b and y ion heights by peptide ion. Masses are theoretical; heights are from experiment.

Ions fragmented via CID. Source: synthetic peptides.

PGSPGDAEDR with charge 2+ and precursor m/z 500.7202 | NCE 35
155.081: 11.5 (b2),
175.119: 8.9 (y1),
242.114: 41.1 (b3),
290.146: 18.9 (y2),
303.130: 0.2 (y5^2),
339.166: 6.9 (b4),
380.167: 33.0 (y7^2),
396.188: 1.6 (b5),
419.188: 7.8 (y3),
423.683: 32.0 (y8^2),
452.194: 0.9 (y9^2),
490.226: 34.1 (y4),
511.215: 13.5 (b6),
582.252: 0.4 (b7),
605.253: 22.4 (y5),
662.274: 16.1 (y6),
711.294: 7.0 (b8),
759.327: 100.0 (y7),
826.321: 8.7 (b9),
846.359: 21.3 (y8),
903.380: 18.2 (y9)

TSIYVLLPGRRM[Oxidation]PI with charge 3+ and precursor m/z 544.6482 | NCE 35
189.087: 4.8 (b2),
229.155: 0.1 (y2),
302.171: 4.4 (b3),
344.700: 0.3 (y5^2),
373.211: 0.2 (y6^2),
376.190: 0.7 (y3),
421.737: 12.3 (y7^2),
465.234: 4.4 (b4),
534.821: 8.3 (y9^2),
550.827: 0.1 (b10^2),
564.303: 2.5 (b5),
584.355: 33.7 (y10^2),
665.887: 100.0 (y11^2),
677.387: 2.6 (b6),
688.392: 0.2 (y5),
702.395: 0.2 (b12^2),
722.429: 70.0 (y12^2),
745.414: 0.1 (y6),
765.945: 10.1 (y13^2),
790.471: 1.2 (b7),
842.466: 0.1 (y7),
887.524: 0.1 (b8),
955.551: 0.1 (y8)

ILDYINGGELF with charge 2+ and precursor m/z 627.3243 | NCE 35
227.175: 1.6 (b2),
279.170: 6.4 (y2),
342.202: 0.3 (b3),
408.213: 2.0 (y3),
465.234: 4.0 (y4),
505.266: 4.1 (b4),
522.256: 12.5 (y5),
618.350: 100.0 (b5),
636.299: 0.7 (y6),
732.393: 3.3 (b6),
789.414: 3.4 (b7),
846.436: 4.0 (b8),
912.446: 2.2 (y8),
975.478: 21.2 (b9),
1027.473: 0.6 (y9),
1088.562: 22.8 (b10),
1140.557: 5.5 (y10)

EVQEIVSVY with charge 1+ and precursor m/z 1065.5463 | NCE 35
357.177: 1.2 (b3),
368.182: 0.5 (y3),
467.250: 0.5 (y4),
486.219: 2.9 (b4),
580.334: 1.1 (y5),
599.304: 12.2 (b5),
698.372: 30.1 (b6),
709.377: 0.5 (y6),
785.404: 21.2 (b7),
837.435: 2.0 (y7),
884.472: 100.0 (b8),
936.504: 1.2 (y8)

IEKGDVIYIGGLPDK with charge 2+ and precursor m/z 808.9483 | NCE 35
243.134: 1.0 (b2),
262.140: 1.5 (y2),
350.205: 0.5 (y7^2),
359.193: 23.8 (y3),
371.229: 2.8 (b3),
378.219: 0.1 (b7^2),
428.250: 2.4 (b4),
472.277: 3.2 (y4),
488.279: 0.8 (y9^2),
516.292: 0.8 (b9^2),
529.298: 9.6 (y5),
543.277: 11.6 (b5),
573.314: 1.1 (b11^2),
586.320: 35.5 (y6),
595.327: 1.0 (y11^2),
623.838: 2.1 (y12^2),
642.346: 19.6 (b6),
678.382: 2.1 (b13^2),
687.885: 100.0 (y13^2),
699.404: 19.0 (y7),
735.896: 3.9 (b14^2),
752.406: 15.6 (y14^2),
755.430: 25.3 (b7),
862.467: 45.8 (y8),
918.493: 12.0 (b8),
975.551: 39.1 (y9),
1031.577: 20.4 (b9),
1074.619: 19.6 (y10),
1088.599: 7.6 (b10),
1145.620: 7.9 (b11),
1189.646: 11.1 (y11),
1246.668: 44.6 (y12),
1258.704: 24.8 (b12),
1355.757: 1.3 (b13),
1374.763: 6.8 (y13),
1470.784: 5.7 (b14),
1503.805: 0.1 (y14)

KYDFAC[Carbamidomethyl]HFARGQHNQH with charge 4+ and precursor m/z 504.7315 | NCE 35
156.077: 29.9 (y1),
179.084: 0.4 (y4^3),
204.100: 0.2 (b3^2),
268.122: 3.1 (y4^2),
284.135: 2.3 (y2),
292.166: 3.4 (b2),
308.134: 0.4 (b7^3),
316.490: 1.2 (y8^3),
332.152: 1.1 (y5^2),
357.157: 0.9 (b8^3),
360.662: 2.3 (y6^2),
365.513: 1.9 (y9^3),
393.168: 1.5 (b6^2),
398.178: 8.5 (y3),
407.193: 20.7 (b3),
411.199: 40.2 (y10^3),
432.870: 5.0 (b10^3),
461.697: 14.4 (b7^2),
464.543: 19.1 (y11^3),
474.231: 61.6 (y8^2),
488.222: 9.7 (y12^3),
494.563: 8.5 (b12^3),
535.232: 16.8 (b8^2),
535.237: 16.8 (y4),
540.249: 14.1 (b13^3),
547.766: 78.0 (y9^2),
554.261: 5.8 (b4),
570.750: 6.8 (b9^2),
575.587: 43.2 (y14^3),
578.264: 51.0 (b14^3),
616.295: 100.0 (y10^2),
625.298: 22.2 (b5),
663.296: 5.4 (y5),
677.311: 4.8 (b11^2),
696.310: 30.2 (y11^2),
720.317: 3.1 (y6),
731.829: 25.9 (y12^2),
741.341: 5.2 (b12^2),
785.329: 26.9 (b6),
805.363: 27.2 (y13^2),
809.870: 6.2 (b13^2),
862.877: 11.0 (y14^2),
866.892: 49.4 (b14^2),
922.388: 2.6 (b7),
944.408: 0.1 (y15^2),
947.455: 0.9 (y8),
1069.456: 0.1 (b8),
1094.524: 0.3 (y9),
1231.583: 0.1 (y10),
1353.616: 0.1 (b11),
1481.674: 0.1 (b12)

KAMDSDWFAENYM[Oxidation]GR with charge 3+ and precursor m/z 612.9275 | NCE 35
175.119: 6.7 (y1),
190.092: 0.6 (y3^2),
200.139: 1.1 (b2),
232.140: 27.7 (y2),
267.123: 1.2 (b5^2),
271.623: 6.7 (y4^2),
324.637: 2.8 (b6^2),
328.645: 10.4 (y5^2),
331.180: 3.4 (b3),
379.176: 44.3 (y3),
393.166: 16.5 (y6^2),
417.676: 15.1 (b7^2),
428.685: 33.5 (y7^2),
446.207: 8.2 (b4),
491.210: 56.7 (b8^2),
502.219: 36.3 (y8^2),
526.729: 80.6 (b9^2),
533.239: 20.3 (b5),
542.239: 69.5 (y4),
591.250: 88.8 (b10^2),
595.258: 58.5 (y9^2),
648.266: 62.7 (b6),
648.272: 62.7 (b11^2),
652.772: 7.4 (y10^2),
656.282: 100.0 (y5),
696.288: 3.6 (y11^2),
729.803: 46.5 (b12^2),
785.325: 85.2 (y6),
803.321: 18.8 (b13^2),
819.322: 9.3 (y13^2),
831.832: 21.6 (b14^2),
834.345: 68.9 (b7),
854.840: 39.0 (y14^2),
981.413: 83.8 (b8),
1003.430: 5.9 (y8),
1052.451: 31.5 (b9),
1181.493: 7.9 (b10),
1189.510: 0.6 (y9),
1295.536: 1.8 (b11)

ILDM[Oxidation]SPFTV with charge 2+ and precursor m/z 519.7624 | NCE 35
219.134: 47.0 (y2),
227.175: 11.5 (b2),
342.202: 13.4 (b3),
366.202: 4.0 (y3),
463.255: 79.7 (y4),
489.238: 100.0 (b4),
550.287: 23.6 (y5),
576.270: 63.0 (b5),
673.323: 9.3 (b6),
697.323: 36.4 (y6),
812.349: 6.6 (y7),
820.391: 81.4 (b7),
921.439: 88.8 (b8)

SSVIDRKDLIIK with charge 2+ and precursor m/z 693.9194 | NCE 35
260.197: 27.0 (y2),
274.140: 9.6 (b3),
365.247: 1.2 (y6^2),
373.281: 8.9 (y3),
387.224: 4.4 (b4),
443.298: 18.4 (y7^2),
451.241: 5.5 (b8^2),
486.365: 53.0 (y4),
500.811: 4.4 (y8^2),
502.251: 9.5 (b5),
507.783: 13.0 (b9^2),
557.353: 7.7 (y9^2),
564.325: 42.5 (b10^2),
601.392: 13.6 (y5),
606.887: 100.0 (y10^2),
620.867: 63.1 (b11^2),
650.403: 8.4 (y11^2),
658.352: 14.3 (b6),
729.487: 5.8 (y6),
786.447: 18.3 (b7),
885.588: 38.7 (y7),
901.474: 91.8 (b8),
1000.615: 7.0 (y8),
1014.558: 31.6 (b9),
1113.699: 5.0 (y9),
1127.642: 91.0 (b10),
1212.767: 4.5 (y10),
1240.726: 43.8 (b11)

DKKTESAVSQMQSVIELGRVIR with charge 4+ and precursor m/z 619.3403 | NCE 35
175.119: 0.5 (y1),
186.616: 0.1 (b3^2),
194.139: 0.1 (y3^2),
200.803: 0.3 (y5^3),
201.443: 3.1 (b5^3),
230.454: 0.7 (b6^3),
237.140: 0.3 (b4^2),
238.498: 0.1 (y6^3),
244.129: 2.2 (b2),
254.133: 0.5 (b7^3),
272.190: 1.1 (y4^2),
281.512: 0.4 (y7^3),
287.156: 0.4 (b8^3),
288.203: 1.1 (y2),
300.701: 0.9 (y5^2),
316.166: 0.6 (b9^3),
319.206: 6.2 (y8^3),
345.177: 1.2 (b6^2),
352.229: 0.6 (y9^3),
357.243: 3.5 (y6^2),
358.852: 2.0 (b10^3),
372.224: 3.5 (b3),
380.695: 1.2 (b7^2),
381.240: 1.8 (y10^3),
387.271: 1.2 (y3),
402.533: 1.4 (b11^3),
445.219: 1.1 (b12^3),
473.746: 4.4 (b9^2),
474.229: 2.8 (b13^3),
507.252: 1.6 (b14^3),
537.775: 6.3 (b10^2),
539.303: 6.1 (y14^3),
543.373: 6.1 (y4),
544.947: 2.3 (b15^3),
587.961: 3.3 (b16^3),
600.394: 3.8 (y5),
602.314: 6.2 (b5),
603.295: 7.2 (b11^2),
625.656: 1.3 (b17^3),
644.663: 2.8 (b18^3),
667.324: 8.7 (b12^2),
689.346: 5.8 (b6),
696.697: 4.2 (b19^3),
700.906: 44.8 (y12^2),
701.712: 65.6 (y19^3),
710.840: 4.9 (b13^2),
713.478: 4.3 (y6),
729.719: 2.8 (b20^3),
760.375: 11.0 (b14^2),
760.384: 11.0 (b7),
764.935: 24.3 (y13^2),
767.414: 2.3 (b21^3),
808.451: 100.0 (y14^2),
816.917: 1.6 (b15^2),
842.521: 6.6 (y7),
857.985: 12.8 (y15^2),
859.452: 17.7 (b8),
881.438: 1.6 (b16^2),
893.504: 1.8 (y16^2),
937.020: 2.5 (y17^2),
946.484: 3.1 (b9),
955.605: 0.5 (y8),
966.491: 0.6 (b18^2),
1001.541: 0.5 (y18^2),
1044.541: 0.3 (b19^2),
1054.673: 0.2 (y9),
1074.543: 2.1 (b10),
1094.076: 0.2 (b20^2),
1141.705: 0.1 (y10),
1150.618: 0.1 (b21^2),
1205.583: 0.8 (b11),
1269.764: 0.1 (y11)

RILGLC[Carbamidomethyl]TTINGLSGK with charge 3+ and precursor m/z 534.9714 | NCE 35
192.142: 1.6 (b3^2),
204.134: 8.7 (y2),
231.140: 2.2 (y5^2),
270.192: 2.5 (b2),
277.195: 6.5 (b5^2),
288.161: 7.0 (y6^2),
291.166: 38.7 (y3),
344.703: 12.9 (y7^2),
357.210: 29.0 (b6^2),
383.277: 8.6 (b3),
404.250: 16.6 (y4),
407.734: 22.4 (b7^2),
440.298: 23.1 (b4),
458.258: 56.8 (b8^2),
461.272: 42.4 (y5),
514.800: 80.4 (b9^2),
525.766: 87.9 (y10^2),
553.382: 23.3 (b5),
571.821: 35.5 (b10^2),
575.315: 100.0 (y6),
582.308: 7.6 (y11^2),
600.332: 26.6 (b11^2),
610.819: 7.0 (y12^2),
656.874: 30.3 (b12^2),
667.361: 5.8 (y13^2),
688.399: 84.6 (y7),
700.390: 43.1 (b13^2),
713.413: 17.7 (b6),
728.901: 37.2 (b14^2),
789.446: 18.9 (y8),
814.460: 13.4 (b7),
890.494: 21.2 (y9),
915.508: 10.8 (b8),
1028.592: 0.8 (b9),
1050.525: 2.2 (y10),
1199.656: 0.2 (b11)